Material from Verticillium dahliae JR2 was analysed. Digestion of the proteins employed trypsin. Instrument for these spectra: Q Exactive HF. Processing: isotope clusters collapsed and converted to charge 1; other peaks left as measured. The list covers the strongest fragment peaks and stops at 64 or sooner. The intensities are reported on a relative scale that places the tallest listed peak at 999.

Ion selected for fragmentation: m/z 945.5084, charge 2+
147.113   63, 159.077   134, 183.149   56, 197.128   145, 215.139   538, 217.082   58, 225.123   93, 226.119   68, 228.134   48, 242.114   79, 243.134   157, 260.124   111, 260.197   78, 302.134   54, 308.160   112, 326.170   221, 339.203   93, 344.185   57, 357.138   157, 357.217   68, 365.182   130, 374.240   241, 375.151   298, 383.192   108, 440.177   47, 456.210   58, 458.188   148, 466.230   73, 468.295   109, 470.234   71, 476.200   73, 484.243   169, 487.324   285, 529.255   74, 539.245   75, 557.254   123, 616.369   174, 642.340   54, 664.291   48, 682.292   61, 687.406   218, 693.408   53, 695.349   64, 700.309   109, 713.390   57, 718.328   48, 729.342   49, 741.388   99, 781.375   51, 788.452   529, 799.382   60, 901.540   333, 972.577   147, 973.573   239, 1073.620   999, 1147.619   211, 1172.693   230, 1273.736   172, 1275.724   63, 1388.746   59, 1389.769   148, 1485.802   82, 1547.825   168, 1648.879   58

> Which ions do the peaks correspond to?
mz,ion
147.11,y1
260.20,y2
374.24,y3
487.32,y4
616.37,y5
687.41,y6
788.45,y7
901.54,y8
972.58,y9
1073.62,y10
1172.69,y11
1273.74,y12
243.13,b2
344.19,b3
718.33,b7
357.22,y3-NH3
225.12,b2-H2O
326.17,b3-H2O
383.19,b4-H2O
484.24,b5-H2O
700.31,b7-H2O
799.38,b8-H2O
215.14,a2
159.08,internal-TG
217.08,internal-TD
228.13,internal-LN
242.11,internal-TGT-H2O
260.12,internal-TGT
302.13,internal-TAE
375.15,internal-TGTD

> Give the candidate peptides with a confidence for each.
{"EITGTDTVTAITAELNLK": "very high"}

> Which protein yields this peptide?
glutamate--tRNA ligase (BJF96_g6786, A0AA44WE97), residues 507 to 524 (other genes whose proteins hold it: 1).

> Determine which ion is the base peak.
Assignment for m/z 1073.620: y10, i.e. the last 10 residues (TAITAELNLK), charge 1+.

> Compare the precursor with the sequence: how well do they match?
Theoretical m/z 945.5069; mass error +1.5 ppm.

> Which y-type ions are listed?
y1, y2, y3, y4, y5, y6, y7, y8, y9, y10, y11 and y12.